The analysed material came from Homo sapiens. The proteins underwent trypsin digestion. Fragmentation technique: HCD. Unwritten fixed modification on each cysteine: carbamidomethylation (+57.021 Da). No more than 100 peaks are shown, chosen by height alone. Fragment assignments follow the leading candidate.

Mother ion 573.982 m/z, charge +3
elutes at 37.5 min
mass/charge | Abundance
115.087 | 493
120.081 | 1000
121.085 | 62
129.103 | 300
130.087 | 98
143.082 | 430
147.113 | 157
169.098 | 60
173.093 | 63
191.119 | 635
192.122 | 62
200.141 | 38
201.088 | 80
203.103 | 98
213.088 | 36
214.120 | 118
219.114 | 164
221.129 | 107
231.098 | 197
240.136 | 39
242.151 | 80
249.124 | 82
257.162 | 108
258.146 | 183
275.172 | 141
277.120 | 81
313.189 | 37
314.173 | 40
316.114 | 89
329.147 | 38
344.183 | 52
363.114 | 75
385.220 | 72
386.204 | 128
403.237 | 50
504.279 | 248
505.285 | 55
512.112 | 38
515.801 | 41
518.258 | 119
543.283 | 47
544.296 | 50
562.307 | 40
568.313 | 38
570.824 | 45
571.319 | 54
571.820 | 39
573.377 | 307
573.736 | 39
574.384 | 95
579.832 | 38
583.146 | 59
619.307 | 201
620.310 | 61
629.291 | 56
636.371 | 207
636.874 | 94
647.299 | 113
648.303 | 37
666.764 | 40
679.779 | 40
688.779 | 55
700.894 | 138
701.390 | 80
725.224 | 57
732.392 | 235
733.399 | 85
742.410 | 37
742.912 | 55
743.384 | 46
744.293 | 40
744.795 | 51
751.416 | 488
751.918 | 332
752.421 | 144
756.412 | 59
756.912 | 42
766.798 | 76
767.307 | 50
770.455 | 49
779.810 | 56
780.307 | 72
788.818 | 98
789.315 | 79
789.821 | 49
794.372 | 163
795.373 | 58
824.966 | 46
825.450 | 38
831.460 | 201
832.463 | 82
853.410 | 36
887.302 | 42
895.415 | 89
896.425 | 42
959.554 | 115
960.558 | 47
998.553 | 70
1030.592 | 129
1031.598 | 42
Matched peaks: y1 = 147.113 | y2 = 275.172 | y4 = 504.279 | y5 = 619.307 | y6 = 732.392 | y7 = 831.460 | y8 = 959.554 | y9 = 1030.592 | y9^2 = 515.801 | y10^2 = 579.832 | y11^2 = 636.371 | y12^2 = 700.894 | y13^2 = 751.416 | b2 = 219.114 | y1-H2O = 129.103 | y1-NH3 = 130.087 | y2-H2O = 257.162 | y2-NH3 = 258.146 | y3-H2O = 385.220 | y3-NH3 = 386.204 | y10-H2O^2 = 570.824 | y10-NH3^2 = 571.319 | y13-H2O^2 = 742.410 | a2 = 191.119 | precursor-NH3^3 = 568.313 | internal AK = 200.141 | internal TE-CO = 203.103 | internal TE-H2O = 213.088 | internal FT-CO = 221.129 | internal TE = 231.098 | internal LQ = 242.151 | internal FT = 249.124 | internal LQA = 313.189 | internal TEL = 344.183 | immonium F = 120.081 | immonium F isotope = 121.085 | a2 isotope = 192.122 | y4 isotope = 505.285 | y10-NH3^2 isotope = 571.820 | y5 isotope = 620.310 | y11^2 isotope = 636.874 | y12^2 isotope = 701.390 | y6 isotope = 733.399 | y13-H2O^2 isotope = 742.912 | y13^2 isotope = 751.918 | y13^2 2nd isotope = 752.421 | y7 isotope = 832.463 | y8 isotope = 960.558 | y9 isotope = 1031.598
First choice: AFTELQAKVIDTQQK [0.99]
Formula: C76H126N20O25
Bond coverage: 12 of 14
Protein's organism: Homo sapiens
Measured neutral mass: 1718.924 Da